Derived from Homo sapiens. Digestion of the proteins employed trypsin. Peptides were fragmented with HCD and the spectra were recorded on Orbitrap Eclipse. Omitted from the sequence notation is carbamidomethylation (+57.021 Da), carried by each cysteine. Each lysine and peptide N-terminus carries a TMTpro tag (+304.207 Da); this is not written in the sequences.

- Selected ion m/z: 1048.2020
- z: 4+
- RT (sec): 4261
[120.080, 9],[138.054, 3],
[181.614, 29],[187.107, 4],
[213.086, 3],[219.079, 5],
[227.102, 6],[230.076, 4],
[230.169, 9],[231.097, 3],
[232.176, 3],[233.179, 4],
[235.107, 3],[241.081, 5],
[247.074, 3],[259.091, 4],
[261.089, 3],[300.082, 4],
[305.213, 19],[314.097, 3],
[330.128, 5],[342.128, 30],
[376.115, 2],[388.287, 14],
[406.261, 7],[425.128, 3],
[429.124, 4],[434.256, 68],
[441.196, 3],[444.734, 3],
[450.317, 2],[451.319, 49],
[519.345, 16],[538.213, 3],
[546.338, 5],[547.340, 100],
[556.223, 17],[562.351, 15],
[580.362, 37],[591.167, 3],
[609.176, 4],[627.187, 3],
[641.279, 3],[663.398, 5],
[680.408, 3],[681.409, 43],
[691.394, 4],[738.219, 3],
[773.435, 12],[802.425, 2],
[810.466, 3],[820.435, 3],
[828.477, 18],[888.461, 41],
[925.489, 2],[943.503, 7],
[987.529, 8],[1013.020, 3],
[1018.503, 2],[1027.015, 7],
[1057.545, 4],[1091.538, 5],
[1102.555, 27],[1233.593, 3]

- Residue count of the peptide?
  26 residues long.

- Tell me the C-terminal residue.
  It is lysine (K).

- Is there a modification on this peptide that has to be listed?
  Yes, the peptide bears phosphorylation on S14 and phosphorylation on S17.

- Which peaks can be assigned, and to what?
  451.319 y1; 580.362 y2; 681.409 y3; 828.477 y4; 943.503 y5; 1057.545 y6; 434.256 b1; 547.340 b2; 773.435 b4; 888.461 b5; 987.529 b6; 1102.555 b7; 1233.593 b8; 1027.015 b12²⁺; 1091.538 b13²⁺; 562.351 y2-H2O; 663.398 y3-H2O; 810.466 y4-H2O; 925.489 y5-H2O; 1018.503 b12-NH3²⁺; 406.261 a1; 519.345 a2; 213.086 internal-TE-H2O; 219.079 internal-DM-CO; 227.102 internal-PE; 230.076 internal-ND; 231.097 internal-TE; 241.081 internal-EE-H2O; 247.074 internal-DM; 259.091 internal-EE; 261.089 internal-ME; 330.128 internal-DVD; 342.128 internal-PED; 376.115 internal-DME; 441.196 internal-PEDV; 556.223 internal-PEDVD; 691.394 internal-EEK; 820.435 internal-EEEK; 120.080 immonium F; 305.213 whole tag

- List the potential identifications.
  - EIPEDVDMEEEKES(ph)EDS(ph)DEENDFTEK (confidence 99%)

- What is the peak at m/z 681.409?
  The peak at m/z 681.409 is the ion y3, which here means the last 3 residues (TEK), charge 1+.

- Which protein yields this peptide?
  WD repeat-containing protein 75 (WDR75, Q8IWA0), residues 766 to 791.

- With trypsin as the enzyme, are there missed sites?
  Cleavage did not occur after K12; the total is 1.

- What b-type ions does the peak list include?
  b1, b2, b4, b5, b6, b7, b8, b12 and b13.